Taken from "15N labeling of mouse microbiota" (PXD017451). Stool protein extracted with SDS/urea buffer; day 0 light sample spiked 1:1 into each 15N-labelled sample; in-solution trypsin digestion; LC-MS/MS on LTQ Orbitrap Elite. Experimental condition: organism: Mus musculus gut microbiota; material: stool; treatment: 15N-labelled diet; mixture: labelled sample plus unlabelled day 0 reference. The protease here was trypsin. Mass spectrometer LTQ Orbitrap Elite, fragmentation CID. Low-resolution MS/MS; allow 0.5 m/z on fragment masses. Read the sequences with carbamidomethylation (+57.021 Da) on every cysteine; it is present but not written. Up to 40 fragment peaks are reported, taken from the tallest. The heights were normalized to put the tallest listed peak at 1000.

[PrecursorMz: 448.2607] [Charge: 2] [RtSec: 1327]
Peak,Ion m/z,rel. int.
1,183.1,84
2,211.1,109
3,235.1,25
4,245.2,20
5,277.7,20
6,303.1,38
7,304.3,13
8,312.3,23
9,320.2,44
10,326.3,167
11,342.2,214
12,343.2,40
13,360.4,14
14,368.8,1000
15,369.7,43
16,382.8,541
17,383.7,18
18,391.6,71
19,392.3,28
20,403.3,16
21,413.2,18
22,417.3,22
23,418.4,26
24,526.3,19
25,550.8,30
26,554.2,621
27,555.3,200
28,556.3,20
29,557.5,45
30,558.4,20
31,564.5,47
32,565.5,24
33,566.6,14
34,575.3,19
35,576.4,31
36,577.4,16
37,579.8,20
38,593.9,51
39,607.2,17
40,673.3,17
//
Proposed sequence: YRPHPLL
How sure: 0.98
Runners-up: none
Elemental formula: C43H66N12O9 | Calculated mass: 894.5076 Da | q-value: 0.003 | Neutral mass: 894.507 Da | Peptide ends: one end was not made by the enzyme | Order not fixed by the main ion series: Y1-R2
Peaks accounted for: y2 +LL at 245.2 | y3 +P at 342.2 | y5 +PH at 576.4 | b2 +YR at 320.2 | b3 +P at 417.3 | b4 +H at 554.2 | b5^2 +P at 326.3 | b6^2 +L at 382.8 | b2-17 at 303.1 | b4 iso1 at 555.3 | y5 iso1 at 577.4